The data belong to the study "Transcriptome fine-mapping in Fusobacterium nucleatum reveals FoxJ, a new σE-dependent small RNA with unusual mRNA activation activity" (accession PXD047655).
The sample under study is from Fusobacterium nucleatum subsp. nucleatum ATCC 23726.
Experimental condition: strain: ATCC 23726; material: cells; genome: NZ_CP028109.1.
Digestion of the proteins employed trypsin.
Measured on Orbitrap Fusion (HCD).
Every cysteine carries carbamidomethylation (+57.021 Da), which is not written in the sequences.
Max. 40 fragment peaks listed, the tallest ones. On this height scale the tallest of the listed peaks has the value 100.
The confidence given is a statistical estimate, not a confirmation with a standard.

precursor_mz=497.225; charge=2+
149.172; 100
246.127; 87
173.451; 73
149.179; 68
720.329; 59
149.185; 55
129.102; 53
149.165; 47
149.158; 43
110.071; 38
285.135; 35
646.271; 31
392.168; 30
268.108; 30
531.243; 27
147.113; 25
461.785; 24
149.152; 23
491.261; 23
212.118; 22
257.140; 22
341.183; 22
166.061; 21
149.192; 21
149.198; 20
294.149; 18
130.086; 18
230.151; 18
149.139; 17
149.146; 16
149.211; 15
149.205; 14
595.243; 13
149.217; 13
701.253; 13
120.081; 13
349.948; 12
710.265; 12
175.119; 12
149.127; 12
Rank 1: CINDQSTR
Conf.: 0.85
Mods: only the fixed ones | Molecular formula: C37H64N14O16S | Theoretical neutral mass: 992.4345 Da | Cleavages seen: 3 of 7
Explained peaks: 175.119 -> y1 | 491.261 -> y4 | 246.127 -> y4++ | 720.329 -> y6 | 701.253 -> b6-NH3